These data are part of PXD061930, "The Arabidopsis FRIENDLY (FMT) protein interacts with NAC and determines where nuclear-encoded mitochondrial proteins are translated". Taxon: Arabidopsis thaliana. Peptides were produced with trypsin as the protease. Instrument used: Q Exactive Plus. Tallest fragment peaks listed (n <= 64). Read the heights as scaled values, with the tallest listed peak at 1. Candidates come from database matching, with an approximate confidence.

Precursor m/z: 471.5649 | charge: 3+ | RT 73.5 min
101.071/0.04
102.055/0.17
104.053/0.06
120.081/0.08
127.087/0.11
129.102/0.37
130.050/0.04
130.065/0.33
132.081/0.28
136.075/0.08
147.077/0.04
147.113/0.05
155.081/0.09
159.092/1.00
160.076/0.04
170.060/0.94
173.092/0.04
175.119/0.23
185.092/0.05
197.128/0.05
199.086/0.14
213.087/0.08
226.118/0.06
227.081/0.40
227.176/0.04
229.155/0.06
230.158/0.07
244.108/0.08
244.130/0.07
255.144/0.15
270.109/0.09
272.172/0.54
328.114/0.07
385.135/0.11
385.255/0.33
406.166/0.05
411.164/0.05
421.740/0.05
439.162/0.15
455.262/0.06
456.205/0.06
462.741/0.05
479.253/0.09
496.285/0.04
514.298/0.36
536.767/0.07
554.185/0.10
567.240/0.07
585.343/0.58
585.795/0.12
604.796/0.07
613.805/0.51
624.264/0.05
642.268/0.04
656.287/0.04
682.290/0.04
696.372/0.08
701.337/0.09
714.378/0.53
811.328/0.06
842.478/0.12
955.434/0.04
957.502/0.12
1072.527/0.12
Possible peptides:
1. WGPDDKEAEIPR 99%
Modified residues: none; Bonds covered: 10 of 11; Neutral mass: 1411.673 Da; Residues whose order the peaks leave open: E7-A8
Annotated peaks: immonium E (102.055); int GP-CO (127.087); int GP (155.081); immonium W (159.092); y1 (175.119); int PD-CO (185.092); int PD (213.087); b2 (244.108); int DK (244.130); y2-NH3 (255.144); int GPD (270.109); y2 (272.172); int PDD (328.114); int GPDD (385.135); y3 (385.255); b7-NH3++ (406.166); y7++ (421.740); int PDDK (456.205); y8++ (479.253); y4-H2O (496.285); y4 (514.298); y9++ (536.767); y11-H2O++ (604.796); y11++ (613.805); int PDDKEA (656.287); b6-NH3 (682.290); y6-H2O (696.372); y6 (714.378); b7-NH3 (811.328); y7 (842.478); y8 (957.502); y9 (1072.527)